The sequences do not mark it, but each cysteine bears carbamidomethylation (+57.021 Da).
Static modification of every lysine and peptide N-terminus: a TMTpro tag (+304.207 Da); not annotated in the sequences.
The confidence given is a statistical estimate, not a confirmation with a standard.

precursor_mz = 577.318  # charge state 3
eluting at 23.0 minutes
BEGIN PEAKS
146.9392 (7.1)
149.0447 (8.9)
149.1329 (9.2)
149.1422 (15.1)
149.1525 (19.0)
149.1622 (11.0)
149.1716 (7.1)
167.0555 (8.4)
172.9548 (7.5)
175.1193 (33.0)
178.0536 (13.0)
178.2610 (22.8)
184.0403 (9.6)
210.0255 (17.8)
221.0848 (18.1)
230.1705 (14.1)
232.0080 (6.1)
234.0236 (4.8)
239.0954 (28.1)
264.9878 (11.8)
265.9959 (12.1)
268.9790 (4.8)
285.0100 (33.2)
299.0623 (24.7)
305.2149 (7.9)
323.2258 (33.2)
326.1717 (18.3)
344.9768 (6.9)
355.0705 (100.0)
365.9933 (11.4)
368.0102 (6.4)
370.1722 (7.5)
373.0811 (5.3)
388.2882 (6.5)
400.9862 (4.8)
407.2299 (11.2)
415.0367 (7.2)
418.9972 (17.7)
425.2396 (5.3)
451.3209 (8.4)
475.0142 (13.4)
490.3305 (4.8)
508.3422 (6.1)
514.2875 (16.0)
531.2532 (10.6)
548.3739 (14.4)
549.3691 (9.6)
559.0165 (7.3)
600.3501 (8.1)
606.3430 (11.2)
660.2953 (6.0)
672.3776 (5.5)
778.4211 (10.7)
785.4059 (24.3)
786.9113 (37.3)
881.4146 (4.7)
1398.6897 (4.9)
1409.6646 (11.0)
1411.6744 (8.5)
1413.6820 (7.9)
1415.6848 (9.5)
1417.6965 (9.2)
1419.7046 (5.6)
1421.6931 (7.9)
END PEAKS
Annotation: 175.12 (y1), 305.21 (whole tag), 370.17 (y3-NH3), 531.25 (y5), 600.35 (b5++), 660.30 (y6), 672.38 (b7++), 778.42 (b9++)
First choice: GFKEEGSPDR (confidence 0.90)
Formula: C63[13C]14H122N16[15N]4O24 | Calculated monoisotopic mass: 1728.9292 Da | From protein: Golgin subfamily A member 3 (Golga3, P55937) | Protein positions: 54-63 | Observed mass: 1728.932 Da

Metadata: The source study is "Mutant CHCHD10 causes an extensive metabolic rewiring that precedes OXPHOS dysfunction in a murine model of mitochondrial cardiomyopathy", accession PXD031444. Species sampled: Mus musculus. Recorded for this sample: material: heart. Enzyme: trypsin. How were the spectra acquired? On Orbitrap Fusion Lumos, using HCD.